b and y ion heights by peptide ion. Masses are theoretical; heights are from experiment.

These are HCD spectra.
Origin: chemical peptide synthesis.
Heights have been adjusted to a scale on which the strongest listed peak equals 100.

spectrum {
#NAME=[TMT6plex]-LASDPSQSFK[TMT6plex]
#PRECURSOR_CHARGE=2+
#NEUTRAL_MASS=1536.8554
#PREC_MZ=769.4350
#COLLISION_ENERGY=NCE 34
343.254/23 = b1
376.276/24 = y1
414.291/17 = b2
461.763/1 = y6++
501.323/8 = b3
523.344/10 = y2
610.376/14 = y3
616.350/100 = b4
738.435/4 = y4
800.435/3 = b6
825.467/4 = y5
922.520/76 = y6
928.494/4 = b7
1015.526/3 = b8
1037.547/3 = y7
1124.578/4 = y8
1162.594/2 = b9
1195.616/8 = y9
}

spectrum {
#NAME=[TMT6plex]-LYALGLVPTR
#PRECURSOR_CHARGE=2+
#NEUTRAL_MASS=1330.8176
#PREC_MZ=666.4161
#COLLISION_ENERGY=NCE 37
175.119/65 = y1
276.167/3 = y2
343.254/84 = b1
373.219/48 = y3
472.288/12 = y4
506.318/50 = b2
577.355/56 = b3
585.372/6 = y5
642.393/38 = y6
690.439/33 = b4
747.460/100 = b5
755.477/30 = y7
826.515/44 = y8
860.544/96 = b6
959.613/53 = b7
989.578/95 = y9
1157.713/10 = b9
}

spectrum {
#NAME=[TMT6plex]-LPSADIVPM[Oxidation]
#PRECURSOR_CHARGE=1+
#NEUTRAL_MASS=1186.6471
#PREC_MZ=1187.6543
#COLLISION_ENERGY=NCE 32
263.106/13 = y2
343.254/35 = b1
362.174/2 = y3
440.307/2 = b2
527.339/5 = b3
598.376/8 = b4
713.403/98 = b5
826.487/88 = b6
845.407/1 = y8
925.556/100 = b7
}

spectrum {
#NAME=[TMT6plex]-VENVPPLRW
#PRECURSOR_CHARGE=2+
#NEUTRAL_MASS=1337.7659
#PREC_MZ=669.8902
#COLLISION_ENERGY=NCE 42
205.097/4 = y1
329.239/20 = b1
361.198/6 = y2
458.281/25 = b2
567.845/4 = b8++
571.335/8 = y4
572.324/100 = b3
668.388/32 = y5
671.393/75 = b4
767.456/6 = y6
768.445/6 = b5
865.498/2 = b6
881.499/15 = y7
978.582/5 = b7
1010.542/13 = y8
}